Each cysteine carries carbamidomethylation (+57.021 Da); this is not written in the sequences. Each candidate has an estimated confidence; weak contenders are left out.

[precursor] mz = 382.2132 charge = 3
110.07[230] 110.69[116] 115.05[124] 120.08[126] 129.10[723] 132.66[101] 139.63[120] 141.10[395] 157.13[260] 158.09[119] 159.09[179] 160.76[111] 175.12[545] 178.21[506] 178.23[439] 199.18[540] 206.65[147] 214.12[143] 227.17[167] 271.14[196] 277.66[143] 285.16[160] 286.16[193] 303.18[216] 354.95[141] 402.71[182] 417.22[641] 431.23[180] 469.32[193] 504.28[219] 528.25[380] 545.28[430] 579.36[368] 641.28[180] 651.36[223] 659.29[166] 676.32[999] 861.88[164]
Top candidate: LLK[GG]MQNQR - confident, 99%
PTMs: a diglycine remnant of ubiquitin on K3 | Formula: C47H85N17O14S | Calculated monoisotopic mass: 1143.6183 Da | Cleavages seen: 6 of 7 | From protein: Ferritin light chain (FTL, P02792) | Protein's organism: Homo sapiens | Neutral mass: 1143.618 Da | Order not shown by the fragments: none
Fragment assignments:
110.07[230](?) 110.69[116](?) 115.05[124](?) 120.08[126](?) 129.10[723](?) 132.66[101](?) 139.63[120](?) 141.10[395](?) 157.13[260](?) 158.09[119](y1-NH3) 159.09[179](?) 160.76[111](?) 175.12[545](y1) 178.21[506](?) 178.23[439](?) 199.18[540](a2) 206.65[147](?) 214.12[143](?) 227.17[167](b2) 271.14[196](?) 277.66[143](?) 285.16[160](?) 286.16[193](y2-NH3) 303.18[216](y2) 354.95[141](?) 402.71[182](?) 417.22[641](y3) 431.23[180](?) 469.32[193](b3) 504.28[219](?) 528.25[380](y4-NH3) 545.28[430](y4) 579.36[368](?) 641.28[180](?) 651.36[223](?) 659.29[166](y5-NH3) 676.32[999](y5) 861.88[164](?)

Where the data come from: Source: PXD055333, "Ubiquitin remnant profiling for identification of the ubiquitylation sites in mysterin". The sample was taken from Homo sapiens. Conditions of this sample: strain: HEK293T; material: cells; genotype: mysterin RZ finger mutant (H4509A) overexpression; extract: K-ε-GG ubiquitin remnant peptide enrichment. The proteins underwent trypsin digestion. Instrument: Orbitrap Fusion Lumos (fragmentation by HCD).